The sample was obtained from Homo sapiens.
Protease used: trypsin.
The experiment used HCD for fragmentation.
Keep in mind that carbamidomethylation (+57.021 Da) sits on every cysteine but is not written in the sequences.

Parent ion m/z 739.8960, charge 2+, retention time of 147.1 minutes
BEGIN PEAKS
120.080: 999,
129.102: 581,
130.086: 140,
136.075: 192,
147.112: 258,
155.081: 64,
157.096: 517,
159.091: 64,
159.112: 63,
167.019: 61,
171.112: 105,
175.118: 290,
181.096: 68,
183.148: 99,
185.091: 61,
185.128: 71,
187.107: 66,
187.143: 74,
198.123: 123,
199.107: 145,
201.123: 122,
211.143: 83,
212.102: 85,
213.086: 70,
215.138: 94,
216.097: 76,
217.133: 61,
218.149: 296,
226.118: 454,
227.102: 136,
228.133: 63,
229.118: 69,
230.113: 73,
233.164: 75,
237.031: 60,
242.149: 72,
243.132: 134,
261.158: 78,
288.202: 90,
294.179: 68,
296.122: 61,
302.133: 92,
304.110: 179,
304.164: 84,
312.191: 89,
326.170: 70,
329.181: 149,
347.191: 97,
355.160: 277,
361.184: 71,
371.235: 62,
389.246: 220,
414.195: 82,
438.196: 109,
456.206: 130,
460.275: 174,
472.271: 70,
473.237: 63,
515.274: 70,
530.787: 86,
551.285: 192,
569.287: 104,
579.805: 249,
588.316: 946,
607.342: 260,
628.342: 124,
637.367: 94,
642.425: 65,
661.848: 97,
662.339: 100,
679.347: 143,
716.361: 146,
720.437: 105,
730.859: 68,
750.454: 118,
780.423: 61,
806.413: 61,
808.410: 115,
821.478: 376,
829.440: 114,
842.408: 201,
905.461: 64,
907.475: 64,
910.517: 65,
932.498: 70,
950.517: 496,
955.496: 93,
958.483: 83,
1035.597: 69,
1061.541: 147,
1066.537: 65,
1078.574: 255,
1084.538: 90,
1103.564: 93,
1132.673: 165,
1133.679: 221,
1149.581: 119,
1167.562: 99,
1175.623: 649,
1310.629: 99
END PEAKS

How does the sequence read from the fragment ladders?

With a charge of 2+, the precursor at m/z 739.8960 amounts to 1477.777 Da as a neutral molecule.

In the y series, reading runs from the C-terminus and begins at water plus a proton (19.018):
y1 147.112: +128.094 = K
y2 218.149: +71.037 = A
y3 347.191: +129.042 = E
y4 460.275: +113.084 = L/I
y5 607.342: +147.067 = F
y7 821.478: +214.136 = a gap consistent with L/I + T
y8 950.517: +129.039 = E
y9 1078.574: +128.057 = Q
y10 1175.623: +97.049 = P
How far from the last y ion to MH+? 303.16 = a gap consistent with F + R

b-ion ladder, read starting at the N-terminus, from a single proton (1.007):
b? 157.096: +156.089 = a gap consistent with R, or G + V
b? 304.164: +147.068 = F

From these steps alone: [156.089]FPQE[214.136]FLEAK. Read L as L or I.

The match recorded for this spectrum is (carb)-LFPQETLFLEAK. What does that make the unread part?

156.089: (carb)-L, 156.090 by calculation
214.136: TL, 214.132 by calculation
Its calculated mass is 1477.782 Da, and the precursor gives 1477.777.

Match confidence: confident, 99%
Annotation:
120.080	imm. F
129.102	a1
130.086	y1-NH3
147.112	y1
157.096	b1
187.143	internal-TL-CO
198.123	internal-PQ-CO
201.123	y2-NH3
215.138	internal-TL
218.149	y2
226.118	internal-PQ
233.164	internal-LF-CO
243.132	internal-LE
261.158	internal-LF
304.164	b2
329.181	y3-H2O
347.191	y3
355.160	internal-PQE
456.206	internal-PQET
460.275	y4
530.787	y9-H2O²⁺
569.287	internal-PQETL
579.805	y10-NH3²⁺
588.316	y10²⁺
607.342	y5
661.848	y11²⁺
716.361	internal-PQETLF
821.478	y7
932.498	y8-H2O
950.517	y8
1061.541	y9-NH3
1078.574	y9
1175.623	y10